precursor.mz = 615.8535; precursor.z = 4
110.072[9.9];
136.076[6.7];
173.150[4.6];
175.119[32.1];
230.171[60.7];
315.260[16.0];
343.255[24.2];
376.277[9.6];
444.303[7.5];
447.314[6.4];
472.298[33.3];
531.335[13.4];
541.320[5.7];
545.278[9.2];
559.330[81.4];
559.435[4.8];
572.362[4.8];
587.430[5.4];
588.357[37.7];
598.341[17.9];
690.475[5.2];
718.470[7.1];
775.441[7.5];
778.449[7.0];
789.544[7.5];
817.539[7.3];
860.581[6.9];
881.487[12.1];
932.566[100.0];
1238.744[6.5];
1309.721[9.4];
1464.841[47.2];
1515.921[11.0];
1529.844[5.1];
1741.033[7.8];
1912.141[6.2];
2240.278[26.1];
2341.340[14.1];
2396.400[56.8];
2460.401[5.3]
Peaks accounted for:
  175.119 y1
  587.430 b1
  718.470 b2
  817.539 b3
  932.566 b4
  1515.921 b7
  1741.033 b9
  881.487 y8-CH4SO
  1238.744 y9-CH4SO
  1464.841 y11-CH4SO
  559.435 a1
  690.475 a2
  789.544 a3
  2460.401 prec
  230.171 tag ion
Match: [TMT6plex]-K[TMT6plex]MVDPEK[TMT6plex]PQLGM[Oxidation]IDR, 0.99
Calculated mass: 2459.3849 Da; Precursor mass error: +0.0 ppm; Matched intensity: 43%; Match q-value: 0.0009; Protein's organism: Homo sapiens; Stretches of unproven order: P5-K7, P8-Q9, L10-D14

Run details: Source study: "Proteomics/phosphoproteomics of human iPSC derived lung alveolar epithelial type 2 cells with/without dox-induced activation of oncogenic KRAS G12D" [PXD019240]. Sample origin: Homo sapiens. Experimental condition: strain: iPSC line with NKX2-1 GFP and SFTPC tdTomato reporters; material: iPSC-derived alveolar epithelial type 2 cells; genotype: doxycycline-inducible KRAS G12D in AAVS1; extract: whole proteome; tmt mix: doxycycline vs vehicle. Cleavage enzyme: trypsin. Instrument for these spectra: Q Exactive HF-X. Fragments with a clear isotope pattern were recalculated as singly charged ions.